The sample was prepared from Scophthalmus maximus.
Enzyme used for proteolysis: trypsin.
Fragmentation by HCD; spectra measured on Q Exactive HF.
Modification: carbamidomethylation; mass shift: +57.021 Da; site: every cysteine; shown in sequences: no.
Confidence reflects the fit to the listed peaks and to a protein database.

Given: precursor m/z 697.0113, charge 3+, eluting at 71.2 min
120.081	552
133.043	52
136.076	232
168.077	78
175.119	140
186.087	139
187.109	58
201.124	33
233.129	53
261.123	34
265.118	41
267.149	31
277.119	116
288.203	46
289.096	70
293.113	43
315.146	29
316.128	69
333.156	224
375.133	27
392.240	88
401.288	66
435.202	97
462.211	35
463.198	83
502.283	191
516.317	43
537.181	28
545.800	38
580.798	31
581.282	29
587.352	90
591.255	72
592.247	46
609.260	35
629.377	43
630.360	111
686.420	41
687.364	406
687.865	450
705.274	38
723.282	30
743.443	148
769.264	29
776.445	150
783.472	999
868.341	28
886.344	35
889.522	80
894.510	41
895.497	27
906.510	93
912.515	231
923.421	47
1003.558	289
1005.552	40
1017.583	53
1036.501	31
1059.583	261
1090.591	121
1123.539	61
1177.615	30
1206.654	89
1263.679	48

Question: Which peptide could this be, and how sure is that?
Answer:
1) YEEDVSYLSPYLNEVIR | 99%

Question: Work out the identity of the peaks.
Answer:
136.076  imm. Y
175.119  y(1)
265.118  a(2)
288.203  y(2)
293.113  b(2)
502.283  y(8) 2+
516.317  y(4)
537.181  b(4)
545.800  y(9) 2+
630.360  y(5)
705.274  b(6)-H2O
723.282  b(6)
743.443  y(6)
868.341  b(7)-H2O
886.344  b(7)
906.510  y(7)
1003.558  y(8)
1090.591  y(9)
Probable co-eluting peptide: QGFFEPVADLIR, charge 2, m/z 696.37; its peaks: b(2) 186.087, b(3) 333.156, y(3) 401.288, y(5) 587.352, y(6) 686.420, y(7) 783.472, y(8) 912.515, y(9) 1059.583, y(10) 1206.654, y(11) 1263.679